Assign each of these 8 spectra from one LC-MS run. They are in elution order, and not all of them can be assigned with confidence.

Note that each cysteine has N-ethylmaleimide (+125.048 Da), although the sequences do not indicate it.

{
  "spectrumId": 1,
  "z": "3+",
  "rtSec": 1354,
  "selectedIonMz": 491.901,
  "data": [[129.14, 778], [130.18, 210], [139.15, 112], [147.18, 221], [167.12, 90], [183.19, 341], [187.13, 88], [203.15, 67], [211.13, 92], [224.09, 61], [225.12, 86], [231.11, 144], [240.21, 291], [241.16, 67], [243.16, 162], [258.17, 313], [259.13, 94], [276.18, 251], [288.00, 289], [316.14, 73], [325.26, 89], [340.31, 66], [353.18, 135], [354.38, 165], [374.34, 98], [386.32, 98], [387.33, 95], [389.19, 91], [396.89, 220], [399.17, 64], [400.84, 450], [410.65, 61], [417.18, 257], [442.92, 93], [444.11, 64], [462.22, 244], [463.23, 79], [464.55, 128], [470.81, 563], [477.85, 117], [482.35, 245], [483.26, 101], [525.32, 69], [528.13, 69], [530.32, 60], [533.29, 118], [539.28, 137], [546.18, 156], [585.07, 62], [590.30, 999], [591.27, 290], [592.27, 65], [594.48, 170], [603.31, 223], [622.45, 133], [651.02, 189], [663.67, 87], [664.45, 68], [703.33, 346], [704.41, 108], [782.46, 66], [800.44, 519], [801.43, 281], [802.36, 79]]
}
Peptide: [Delta:H(2)C(2)]-M[Oxidation]GGEEKPIGAGEEK
Estimated confidence: probable, 90%
Ion assignments:
- 147.18: y1
- 276.18: y2
- 462.22: y4
- 533.29: y5
- 590.30: y6
- 703.33: y7
- 800.44: y8
- 400.84: y8^2
- 622.45: y12^2
- 651.02: y13^2
- 231.11: b2
- 417.18: b4
- 546.18: b5
- 386.32: b7^2
- 442.92: b8^2
- 129.14: y1-H2O
- 258.17: y2-H2O
- 782.46: y8-H2O
- 399.17: b4-H2O
- 528.13: b5-H2O
- 389.19: a4
- 463.23: y4 M+1
- 591.27: y6 M+1
- 704.41: y7 M+1
- 801.43: y8 M+1

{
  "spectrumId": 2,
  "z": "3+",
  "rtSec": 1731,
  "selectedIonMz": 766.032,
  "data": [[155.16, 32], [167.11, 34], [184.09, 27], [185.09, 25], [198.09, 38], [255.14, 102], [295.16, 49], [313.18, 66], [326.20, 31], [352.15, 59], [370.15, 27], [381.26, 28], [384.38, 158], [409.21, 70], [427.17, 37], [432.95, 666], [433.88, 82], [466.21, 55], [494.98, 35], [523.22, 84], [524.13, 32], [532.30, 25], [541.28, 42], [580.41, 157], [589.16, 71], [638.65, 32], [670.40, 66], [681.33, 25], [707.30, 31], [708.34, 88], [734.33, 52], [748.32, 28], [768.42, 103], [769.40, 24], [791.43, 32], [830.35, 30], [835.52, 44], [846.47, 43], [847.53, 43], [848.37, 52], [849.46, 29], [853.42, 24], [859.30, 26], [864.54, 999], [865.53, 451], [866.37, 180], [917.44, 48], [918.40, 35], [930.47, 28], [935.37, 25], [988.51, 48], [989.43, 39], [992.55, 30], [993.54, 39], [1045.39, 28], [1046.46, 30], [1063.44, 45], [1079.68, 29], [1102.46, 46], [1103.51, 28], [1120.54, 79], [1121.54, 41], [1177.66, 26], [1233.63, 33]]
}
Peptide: [Delta:H(2)C(2)]-GGGGPGGGGPGGGSAGGPSQPPGGGGPGIR
Estimated confidence: probable, 85%
Also possible: something unlisted - outside chance, 15%
Ion assignments:
- 670.40: y8
- 384.38: y9^2
- 864.54: y10
- 432.95: y10^2
- 992.55: y11
- 1079.68: y12
- 1233.63: y14
- 681.33: y16^2
- 198.09: b3
- 255.14: b4
- 352.15: b5
- 409.21: b6
- 466.21: b7
- 523.22: b8
- 580.41: b9
- 734.33: b11
- 791.43: b12
- 848.37: b13
- 935.37: b14
- 1063.44: b16
- 532.30: b16^2
- 1120.54: b17
- 846.47: y10-H2O
- 830.35: b13-H2O
- 917.44: b14-H2O
- 1102.46: b17-H2O
- 524.13: b8 M+1
- 849.46: b13 M+1
- 865.53: y10 M+1
- 918.40: b14-H2O M+1
- 1103.51: b17-H2O M+1
- 1121.54: b17 M+1

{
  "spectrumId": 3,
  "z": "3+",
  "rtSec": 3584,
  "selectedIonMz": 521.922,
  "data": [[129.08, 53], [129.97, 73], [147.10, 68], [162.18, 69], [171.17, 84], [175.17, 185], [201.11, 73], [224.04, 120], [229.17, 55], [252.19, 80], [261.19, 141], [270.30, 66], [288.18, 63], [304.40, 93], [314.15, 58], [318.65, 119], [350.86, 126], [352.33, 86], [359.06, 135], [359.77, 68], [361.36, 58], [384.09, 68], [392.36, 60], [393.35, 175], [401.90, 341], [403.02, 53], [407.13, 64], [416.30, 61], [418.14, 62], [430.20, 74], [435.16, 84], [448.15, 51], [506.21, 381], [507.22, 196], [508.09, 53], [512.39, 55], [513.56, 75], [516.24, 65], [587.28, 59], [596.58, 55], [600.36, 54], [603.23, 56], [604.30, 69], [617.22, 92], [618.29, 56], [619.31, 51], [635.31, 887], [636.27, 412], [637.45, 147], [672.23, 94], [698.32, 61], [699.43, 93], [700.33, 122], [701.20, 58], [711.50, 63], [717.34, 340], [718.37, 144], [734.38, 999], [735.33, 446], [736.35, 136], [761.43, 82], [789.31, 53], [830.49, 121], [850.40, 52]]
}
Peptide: [Acetyl]-VKEGM[Oxidation]NIVEAMER
Estimated confidence: probable, 85%
Also possible: something unlisted - outside chance, 15%
Ion assignments:
- 175.17: y1
- 435.16: y3
- 506.21: y4
- 635.31: y5
- 734.38: y6
- 270.30: b2
- 603.23: b5
- 717.34: b6
- 830.49: b7
- 617.22: y5-H2O
- 252.19: b2-H2O
- 700.33: b6-NH3
- 636.27: y5 M+1
- 701.20: b6-NH3 M+1
- 718.37: b6 M+1
- 735.33: y6 M+1

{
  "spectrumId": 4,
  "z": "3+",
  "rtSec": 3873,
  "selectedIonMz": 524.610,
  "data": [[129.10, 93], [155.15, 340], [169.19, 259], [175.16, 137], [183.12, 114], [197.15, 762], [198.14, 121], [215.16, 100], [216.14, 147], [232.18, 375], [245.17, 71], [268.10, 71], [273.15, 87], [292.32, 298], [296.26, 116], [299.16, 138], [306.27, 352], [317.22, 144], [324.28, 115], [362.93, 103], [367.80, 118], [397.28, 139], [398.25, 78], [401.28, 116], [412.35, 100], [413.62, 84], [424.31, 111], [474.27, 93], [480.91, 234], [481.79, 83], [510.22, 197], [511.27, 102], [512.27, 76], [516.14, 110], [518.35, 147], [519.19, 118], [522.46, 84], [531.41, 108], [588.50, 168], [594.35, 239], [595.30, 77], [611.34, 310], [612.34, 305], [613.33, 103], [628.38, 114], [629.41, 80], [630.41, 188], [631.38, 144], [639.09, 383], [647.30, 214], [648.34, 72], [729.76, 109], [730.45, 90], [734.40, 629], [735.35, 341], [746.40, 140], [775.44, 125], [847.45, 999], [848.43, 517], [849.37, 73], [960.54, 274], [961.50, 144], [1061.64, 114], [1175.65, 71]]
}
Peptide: [Delta:H(2)C(2)]-LGVTNTIISHYDGR
Estimated confidence: probable, 85%
Also possible: something unlisted - outside chance, 15%
Ion assignments:
- 175.16: y1
- 232.18: y2
- 510.22: y4
- 647.30: y5
- 324.28: y5^2
- 734.40: y6
- 367.80: y6^2
- 847.45: y7
- 424.31: y7^2
- 960.54: y8
- 480.91: y8^2
- 1061.64: y9
- 531.41: y9^2
- 1175.65: y10
- 588.50: y10^2
- 639.09: y11^2
- 197.15: b2
- 296.26: b3
- 397.28: b4
- 215.16: y2-NH3
- 522.46: y9-H2O^2
- 594.35: b6-H2O
- 169.19: a2
- 268.10: a3
- 648.34: y5 M+1
- 735.35: y6 M+1
- 848.43: y7 M+1
- 961.50: y8 M+1

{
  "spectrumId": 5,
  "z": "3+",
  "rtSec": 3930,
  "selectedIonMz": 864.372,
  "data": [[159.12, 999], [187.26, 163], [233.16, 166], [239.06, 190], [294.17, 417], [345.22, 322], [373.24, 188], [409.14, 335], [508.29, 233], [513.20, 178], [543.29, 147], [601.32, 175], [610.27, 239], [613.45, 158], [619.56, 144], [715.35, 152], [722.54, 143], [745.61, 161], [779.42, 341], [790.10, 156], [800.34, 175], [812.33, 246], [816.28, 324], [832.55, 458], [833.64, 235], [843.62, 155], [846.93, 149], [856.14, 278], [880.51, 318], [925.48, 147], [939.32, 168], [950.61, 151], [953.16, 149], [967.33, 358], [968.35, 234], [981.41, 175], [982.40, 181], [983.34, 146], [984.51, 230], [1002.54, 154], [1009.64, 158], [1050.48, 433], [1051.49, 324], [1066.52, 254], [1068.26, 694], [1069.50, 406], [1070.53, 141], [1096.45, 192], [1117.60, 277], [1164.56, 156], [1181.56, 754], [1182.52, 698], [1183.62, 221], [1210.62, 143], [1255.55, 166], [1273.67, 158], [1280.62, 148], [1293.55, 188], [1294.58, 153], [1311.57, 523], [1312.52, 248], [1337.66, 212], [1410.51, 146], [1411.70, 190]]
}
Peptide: HTQENCETWGVN[Deamidated]GETGTLVDM[Oxidation]K
Estimated confidence: secure, 98%
Ion assignments:
- 294.17: y2
- 409.14: y3
- 508.29: y4
- 722.54: y6
- 779.42: y7
- 880.51: y8
- 1009.64: y9
- 1066.52: y10
- 1181.56: y11
- 1280.62: y12
- 1337.66: y13
- 239.06: b2
- 610.27: b5
- 967.33: b7
- 1311.57: b10
- 1410.51: b11
- 1164.56: y11-NH3
- 982.40: y17-H2O^2
- 1050.48: b8-H2O
- 1293.55: b10-H2O
- 159.12: imm. W
- 968.35: b7 M+1
- 1051.49: b8-H2O M+1
- 1182.52: y11 M+1
- 1294.58: b10-H2O M+1
- 1312.52: b10 M+1

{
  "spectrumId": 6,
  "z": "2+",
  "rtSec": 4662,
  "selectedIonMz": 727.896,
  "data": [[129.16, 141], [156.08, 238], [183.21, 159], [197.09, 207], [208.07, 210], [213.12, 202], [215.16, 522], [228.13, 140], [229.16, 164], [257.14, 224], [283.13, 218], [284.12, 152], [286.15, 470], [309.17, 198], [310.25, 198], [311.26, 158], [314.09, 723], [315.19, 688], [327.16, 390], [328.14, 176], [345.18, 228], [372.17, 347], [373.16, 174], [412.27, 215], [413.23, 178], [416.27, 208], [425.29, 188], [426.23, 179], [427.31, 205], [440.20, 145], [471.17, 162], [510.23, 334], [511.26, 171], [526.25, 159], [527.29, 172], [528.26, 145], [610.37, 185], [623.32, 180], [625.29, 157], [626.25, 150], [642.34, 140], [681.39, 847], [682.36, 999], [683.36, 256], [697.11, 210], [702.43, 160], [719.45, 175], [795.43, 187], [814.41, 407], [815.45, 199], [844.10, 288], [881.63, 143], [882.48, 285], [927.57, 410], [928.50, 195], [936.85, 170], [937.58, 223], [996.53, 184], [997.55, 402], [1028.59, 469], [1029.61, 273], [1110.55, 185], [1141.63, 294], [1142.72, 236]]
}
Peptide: [Acetyl]-DGVLTLANNVTPAK
Estimated confidence: favoured, 75%
Also possible: something unlisted - outside chance, 25%
Ion assignments:
- 416.27: y4
- 372.17: y7^2
- 814.41: y8
- 927.57: y9
- 1028.59: y10
- 1141.63: y11
- 215.16: b2
- 314.09: b3
- 427.31: b4
- 528.26: b5
- 129.16: y1-H2O
- 197.09: b2-H2O
- 510.23: b5-H2O
- 623.32: b6-H2O
- 286.15: a3
- 815.45: y8 M+1
- 928.50: y9 M+1
- 1029.61: y10 M+1
- 1142.72: y11 M+1

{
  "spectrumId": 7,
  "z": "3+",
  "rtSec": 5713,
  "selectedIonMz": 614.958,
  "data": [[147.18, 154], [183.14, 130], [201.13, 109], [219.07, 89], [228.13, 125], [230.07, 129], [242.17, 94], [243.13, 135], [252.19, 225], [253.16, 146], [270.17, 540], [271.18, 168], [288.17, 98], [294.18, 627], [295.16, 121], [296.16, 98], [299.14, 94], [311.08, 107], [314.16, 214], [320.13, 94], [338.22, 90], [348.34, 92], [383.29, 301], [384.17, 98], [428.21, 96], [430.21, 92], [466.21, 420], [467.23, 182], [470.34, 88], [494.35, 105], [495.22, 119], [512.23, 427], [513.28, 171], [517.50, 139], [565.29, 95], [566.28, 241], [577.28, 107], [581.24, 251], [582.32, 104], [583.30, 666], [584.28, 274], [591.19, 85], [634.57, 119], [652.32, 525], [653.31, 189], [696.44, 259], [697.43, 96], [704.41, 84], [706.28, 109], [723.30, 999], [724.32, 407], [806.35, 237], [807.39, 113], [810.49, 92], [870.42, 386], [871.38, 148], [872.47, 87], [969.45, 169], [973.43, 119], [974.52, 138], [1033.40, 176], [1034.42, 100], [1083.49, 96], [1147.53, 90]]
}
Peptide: [Acetyl]-LNLEAINYM[Oxidation]AADGDFK
Estimated confidence: favoured, 65%
Also possible: something unlisted - outside chance, 35%
Ion assignments:
- 147.18: y1
- 294.18: y2
- 466.21: y4
- 581.24: y5
- 652.32: y6
- 723.30: y7
- 870.42: y8
- 1033.40: y9
- 517.50: y9^2
- 1147.53: y10
- 270.17: b2
- 383.29: b3
- 512.23: b4
- 583.30: b5
- 696.44: b6
- 810.49: b7
- 973.43: b8
- 706.28: y7-NH3
- 495.22: b4-NH3
- 566.28: b5-NH3
- 242.17: a2
- 565.29: b5-H2O or y10-H2O^2
- 384.17: b3 M+1
- 467.23: y4 M+1
- 513.28: b4 M+1
- 582.32: y5 M+1
- 584.28: b5 M+1
- 653.31: y6 M+1
- 697.43: b6 M+1
- 724.32: y7 M+1
- 871.38: y8 M+1
- 1034.42: y9 M+1

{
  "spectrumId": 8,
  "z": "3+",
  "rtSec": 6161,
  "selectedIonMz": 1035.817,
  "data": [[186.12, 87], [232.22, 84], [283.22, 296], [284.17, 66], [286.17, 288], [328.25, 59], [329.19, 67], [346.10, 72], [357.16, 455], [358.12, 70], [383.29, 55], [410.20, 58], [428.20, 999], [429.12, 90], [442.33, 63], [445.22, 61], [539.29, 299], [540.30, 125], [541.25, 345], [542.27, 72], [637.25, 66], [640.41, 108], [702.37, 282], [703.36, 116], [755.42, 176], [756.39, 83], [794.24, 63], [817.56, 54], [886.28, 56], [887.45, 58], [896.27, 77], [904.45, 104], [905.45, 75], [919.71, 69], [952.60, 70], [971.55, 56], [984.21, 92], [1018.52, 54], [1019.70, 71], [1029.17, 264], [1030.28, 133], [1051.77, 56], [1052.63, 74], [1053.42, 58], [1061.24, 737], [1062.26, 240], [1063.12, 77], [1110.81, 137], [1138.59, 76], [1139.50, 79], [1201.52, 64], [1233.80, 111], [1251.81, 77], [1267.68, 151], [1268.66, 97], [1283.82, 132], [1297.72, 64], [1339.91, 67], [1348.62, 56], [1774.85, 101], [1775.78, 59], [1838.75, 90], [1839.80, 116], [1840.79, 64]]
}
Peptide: [Delta:H(2)C(2)]-SGDAAIVDMVPGKPM[Oxidation]CVESFSDYPPLGR
Estimated confidence: probable, 90%
Ion assignments:
- 232.22: y2
- 442.33: y4
- 539.29: y5
- 702.37: y6
- 817.56: y7
- 904.45: y8
- 1138.59: y10
- 1838.75: y15
- 984.21: y16^2
- 1061.24: y18^2
- 1110.81: y19^2
- 1233.80: y21^2
- 1339.91: y23^2
- 286.17: b3
- 357.16: b4
- 428.20: b5
- 541.25: b6
- 640.41: b7
- 755.42: b8
- 886.28: b9
- 1139.50: b12
- 328.25: y3-NH3
- 887.45: y8-NH3
- 1348.62: y12-H2O
- 410.20: b5-H2O
- 329.19: a4
- 1267.68: b13 or y11
- 358.12: b4 M+1
- 429.12: b5 M+1
- 540.30: y5 M+1
- 542.27: b6 M+1
- 703.36: y6 M+1
- 905.45: y8 M+1
- 1839.80: y15 M+1

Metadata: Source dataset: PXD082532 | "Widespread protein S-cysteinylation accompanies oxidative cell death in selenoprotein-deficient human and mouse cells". Species listed for the study: Homo sapiens and Mus musculus. Recorded for this sample: extract: in-gel tryptic digest. The digestion used trypsin. Run on Orbitrap Fusion Lumos, fragmented with HCD. Fragment masses are of low resolution, good to about 0.5 m/z.